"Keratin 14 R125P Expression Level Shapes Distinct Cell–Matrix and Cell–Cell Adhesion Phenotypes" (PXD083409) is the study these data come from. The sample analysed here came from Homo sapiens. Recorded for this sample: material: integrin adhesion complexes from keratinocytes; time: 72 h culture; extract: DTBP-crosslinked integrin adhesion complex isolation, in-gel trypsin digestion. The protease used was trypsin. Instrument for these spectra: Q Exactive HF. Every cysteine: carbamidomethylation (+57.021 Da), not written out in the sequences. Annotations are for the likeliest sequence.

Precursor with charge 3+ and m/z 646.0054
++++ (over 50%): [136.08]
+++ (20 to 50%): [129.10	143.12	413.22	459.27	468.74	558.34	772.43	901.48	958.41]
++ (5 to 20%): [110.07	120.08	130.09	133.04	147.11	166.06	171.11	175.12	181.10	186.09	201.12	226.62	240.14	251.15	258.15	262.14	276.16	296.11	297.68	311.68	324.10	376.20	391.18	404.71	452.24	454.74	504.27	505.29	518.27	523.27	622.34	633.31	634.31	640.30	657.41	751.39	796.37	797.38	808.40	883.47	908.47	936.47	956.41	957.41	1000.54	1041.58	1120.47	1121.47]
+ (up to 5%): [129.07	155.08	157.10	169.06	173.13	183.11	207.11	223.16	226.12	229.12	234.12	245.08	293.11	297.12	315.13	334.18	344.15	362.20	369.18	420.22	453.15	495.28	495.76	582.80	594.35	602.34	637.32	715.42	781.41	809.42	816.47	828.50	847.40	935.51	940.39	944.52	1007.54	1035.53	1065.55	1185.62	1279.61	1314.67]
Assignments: 175.12 (y1), 459.27 (y4), 558.34 (y5), 657.41 (y6), 772.43 (y7), 901.48 (y8), 1000.54 (y9), 1185.62 (y11), 1314.67 (y12), 452.24 (b4), 226.62 (b4²⁺), 523.27 (b5), 262.14 (b5²⁺), 622.34 (b6), 311.68 (b6²⁺), 751.39 (b7), 376.20 (b7²⁺), 808.40 (b8), 404.71 (b8²⁺), 936.47 (b9), 468.74 (b9²⁺), 1035.53 (b10), 518.27 (b10²⁺), 582.80 (b11²⁺), 1279.61 (b12), 640.30 (b12²⁺), 883.47 (y8-H2O), 495.28 (a5), 594.35 (a6), 908.47 (a9), 1007.54 (a10), 315.13 (EGQ internal), 344.15 (VED internal), 110.07 (imm. H)
First choice: SRAHAVEGQVEDVVGNLR
Conf.: confident, 99%
Mods: none; Error: +1.1 ppm; Matched intensity: 39%; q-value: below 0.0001; Species: Homo sapiens